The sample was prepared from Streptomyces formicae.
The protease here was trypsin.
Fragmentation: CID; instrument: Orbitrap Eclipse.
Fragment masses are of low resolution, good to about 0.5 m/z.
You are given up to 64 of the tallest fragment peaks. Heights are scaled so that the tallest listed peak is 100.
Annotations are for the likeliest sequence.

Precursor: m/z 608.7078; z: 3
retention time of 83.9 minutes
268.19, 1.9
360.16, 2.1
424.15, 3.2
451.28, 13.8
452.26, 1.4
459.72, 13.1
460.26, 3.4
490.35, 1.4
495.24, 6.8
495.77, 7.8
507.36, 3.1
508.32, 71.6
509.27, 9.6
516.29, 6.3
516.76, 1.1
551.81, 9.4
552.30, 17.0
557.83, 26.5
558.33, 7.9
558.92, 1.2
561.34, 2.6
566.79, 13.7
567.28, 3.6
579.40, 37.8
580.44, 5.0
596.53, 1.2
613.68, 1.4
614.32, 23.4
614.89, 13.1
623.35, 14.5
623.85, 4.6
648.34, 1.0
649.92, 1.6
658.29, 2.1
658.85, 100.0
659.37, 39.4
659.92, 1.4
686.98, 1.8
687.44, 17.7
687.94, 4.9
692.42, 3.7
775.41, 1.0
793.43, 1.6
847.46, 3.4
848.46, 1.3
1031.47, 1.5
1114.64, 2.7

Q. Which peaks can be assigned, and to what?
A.
m/z 451.28: y1
m/z 508.32: y2
m/z 579.40: y3
m/z 692.42: y4
m/z 847.46: b5
m/z 459.72: b6^2
m/z 516.29: b7^2
m/z 566.79: b8^2
m/z 623.35: b9^2
m/z 658.85: b10^2
m/z 687.44: b11^2
m/z 561.34: y3-18
m/z 1114.64: b8-18
m/z 557.83: b8-18^2
m/z 614.32: b9-18^2
m/z 452.26: y1 iso1
m/z 509.27: y2 iso1
m/z 580.44: y3 iso1
m/z 848.46: b5 iso1

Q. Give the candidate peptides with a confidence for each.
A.
1. (+304.21)-TELAQALTIAGK(+304.21)	near certain, 99%

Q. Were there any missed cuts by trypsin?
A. None were missed.